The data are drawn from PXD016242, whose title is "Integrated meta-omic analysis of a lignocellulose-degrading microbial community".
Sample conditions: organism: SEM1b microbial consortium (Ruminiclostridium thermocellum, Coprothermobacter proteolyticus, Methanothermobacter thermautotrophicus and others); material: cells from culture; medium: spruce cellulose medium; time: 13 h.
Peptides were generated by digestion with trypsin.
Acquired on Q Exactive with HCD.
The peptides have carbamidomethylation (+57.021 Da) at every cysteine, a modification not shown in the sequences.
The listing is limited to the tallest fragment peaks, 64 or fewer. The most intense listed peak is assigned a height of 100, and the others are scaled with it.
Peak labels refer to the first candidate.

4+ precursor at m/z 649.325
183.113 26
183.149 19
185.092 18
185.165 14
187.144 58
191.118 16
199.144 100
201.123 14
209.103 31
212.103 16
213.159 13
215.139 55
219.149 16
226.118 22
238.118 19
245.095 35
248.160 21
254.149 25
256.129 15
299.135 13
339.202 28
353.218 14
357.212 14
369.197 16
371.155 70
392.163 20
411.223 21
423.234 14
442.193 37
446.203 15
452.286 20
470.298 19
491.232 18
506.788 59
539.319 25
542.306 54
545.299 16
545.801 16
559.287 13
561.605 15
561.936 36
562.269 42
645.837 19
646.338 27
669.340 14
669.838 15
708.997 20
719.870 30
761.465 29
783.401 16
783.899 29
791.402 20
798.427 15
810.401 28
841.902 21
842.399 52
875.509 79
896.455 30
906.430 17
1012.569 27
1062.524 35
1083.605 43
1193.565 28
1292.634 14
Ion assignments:
248.160 → y2 +TK
411.223 → y3 +Y
539.319 → y4 +K
791.402 → y6 +HD
906.430 → y7 +N[Deamidated]
1062.524 → y9 +GV
1193.565 → y10 +M
1292.634 → y11 +V
842.399 → y14^2 +PM[Oxidation]F
561.936 → y14^3
708.997 → y19^3
199.144 → b2 +VV
470.298 → b5 +ISA
810.401 → y14-64^2
452.286 → b5-18
238.118 → int SAP-18
256.129 → int SAP
371.155 → int PSAD
392.163 → int PM[Oxidation]F
442.193 → int PSADA
491.232 → int PM[Oxidation]FV
562.269 → y14^3 iso1
What it could be:
#1 VVISAPSADAPM[Oxidation]FVMGVN[Deamidated]HDKYTK 85%
#2 none of these 15%
Monoisotopic mass: 2593.2556 Da
Matched intensity: 39%
Backbone bonds with an ion: 11 of 23
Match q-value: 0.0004
Source protein: Glyceraldehyde-3-phosphate dehydrogenase (Cthe_0137, A3DBP9)
Position in protein: 118-141
Organism: Acetivibrio thermocellus
Observed mass: 2593.271 Da
Order not shown by the fragments: I3-A5, P6-A10, P11-F13, G16-V17, H19-D20, T23-K24